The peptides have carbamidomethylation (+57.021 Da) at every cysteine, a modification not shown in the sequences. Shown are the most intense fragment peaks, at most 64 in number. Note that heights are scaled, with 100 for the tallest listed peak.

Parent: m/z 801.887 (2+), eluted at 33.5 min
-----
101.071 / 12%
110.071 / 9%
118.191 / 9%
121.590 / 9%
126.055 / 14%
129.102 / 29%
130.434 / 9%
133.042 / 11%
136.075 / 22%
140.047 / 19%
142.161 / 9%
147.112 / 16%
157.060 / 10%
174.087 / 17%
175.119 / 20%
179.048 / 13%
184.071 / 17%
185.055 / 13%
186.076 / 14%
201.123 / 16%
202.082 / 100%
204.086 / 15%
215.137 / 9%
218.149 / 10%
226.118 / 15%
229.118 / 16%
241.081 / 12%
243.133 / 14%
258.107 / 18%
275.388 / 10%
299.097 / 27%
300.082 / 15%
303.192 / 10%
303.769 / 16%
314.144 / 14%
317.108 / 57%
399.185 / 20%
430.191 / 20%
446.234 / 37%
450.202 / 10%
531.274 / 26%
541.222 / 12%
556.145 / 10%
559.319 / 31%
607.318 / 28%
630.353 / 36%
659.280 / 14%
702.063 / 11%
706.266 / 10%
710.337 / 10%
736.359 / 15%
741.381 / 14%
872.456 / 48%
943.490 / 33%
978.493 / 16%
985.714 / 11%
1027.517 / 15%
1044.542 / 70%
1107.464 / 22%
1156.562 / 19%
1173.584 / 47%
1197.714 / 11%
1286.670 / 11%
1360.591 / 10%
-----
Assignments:
mz,ion
147.112,y1 +K
218.149,y2 +A
446.234,y4 +NN
559.319,y5 +L
630.353,y6 +A
872.456,y8 +NQ
943.490,y9 +A
1044.542,y10 +T
1173.584,y11 +E
1286.670,y12 +L
202.082,b2 +NS
317.108,b3 +D
430.191,b4 +L
129.102,y1-18
201.123,y2-17
741.381,y7-17
1027.517,y10-17
1156.562,y11-17
736.359,y14-17(2+)
184.071,b2-18
185.055,b2-17
299.097,b3-18
300.082,b3-17
541.222,b5-18
174.087,a2
215.137,internal LE-28
229.118,internal DL
243.133,internal LE
314.144,internal ANQ
101.071,imm(Q)
Proposed peptides:
1) NSDLETANQALNNAK - almost certain
Intensity explained: 63%
Cleavages seen: 11 of 14
Residues the ladder does not order: N1-S2, N8-Q9

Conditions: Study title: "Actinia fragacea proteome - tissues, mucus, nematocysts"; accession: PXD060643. The biological source of the sample is Actinia fragacea. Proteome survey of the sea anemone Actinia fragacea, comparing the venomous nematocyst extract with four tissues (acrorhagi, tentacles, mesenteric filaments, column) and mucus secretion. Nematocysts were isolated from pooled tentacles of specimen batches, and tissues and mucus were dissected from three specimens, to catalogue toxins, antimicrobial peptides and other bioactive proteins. Conditions of this sample: extract: SDT buffer protein extract, trypsin digest. The proteins had been digested by trypsin. Instrument for these spectra: Q Exactive HF.